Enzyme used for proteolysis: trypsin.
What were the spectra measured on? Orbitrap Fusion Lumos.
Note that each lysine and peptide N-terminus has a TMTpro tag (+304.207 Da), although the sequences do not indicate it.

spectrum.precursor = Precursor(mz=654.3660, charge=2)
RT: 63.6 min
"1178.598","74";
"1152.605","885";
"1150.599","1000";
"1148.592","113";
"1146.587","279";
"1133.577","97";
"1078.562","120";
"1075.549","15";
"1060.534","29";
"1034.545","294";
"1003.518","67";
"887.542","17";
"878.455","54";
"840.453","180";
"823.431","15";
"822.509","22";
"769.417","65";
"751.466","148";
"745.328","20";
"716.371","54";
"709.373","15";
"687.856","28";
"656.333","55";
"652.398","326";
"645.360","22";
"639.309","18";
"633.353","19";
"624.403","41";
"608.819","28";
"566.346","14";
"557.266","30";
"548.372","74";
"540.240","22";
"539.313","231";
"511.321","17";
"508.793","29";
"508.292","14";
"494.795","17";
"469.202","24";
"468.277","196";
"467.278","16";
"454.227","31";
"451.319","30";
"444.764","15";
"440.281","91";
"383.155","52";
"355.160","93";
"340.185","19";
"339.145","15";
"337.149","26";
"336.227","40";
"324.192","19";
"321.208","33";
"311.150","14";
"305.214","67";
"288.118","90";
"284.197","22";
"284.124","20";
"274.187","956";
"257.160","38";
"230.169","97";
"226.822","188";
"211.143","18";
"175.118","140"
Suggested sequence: YAIVAN[Ammonia-loss]DVR
Confidence: favoured
Observed mass: 1306.717 Da
Fragment annotation: 175.118: y1, 257.160: y2-NH3, 274.187: y2, 284.197: internal AIV, 305.214: tag ion, 383.155: internal VAN[Ammonia-loss]D, 440.281: a1, 468.277: b1, 469.202: y4-NH3, 511.321: a2, 539.313: b2, 540.240: y5-NH3, 557.266: y5, 624.403: a3, 639.309: y6-NH3, 645.360: precursor-H2O++, 652.398: b3, 656.333: y6, 751.466: b4, 769.417: y7, 822.509: b5, 823.431: y8-NH3, 840.453: y8, 1034.545: b7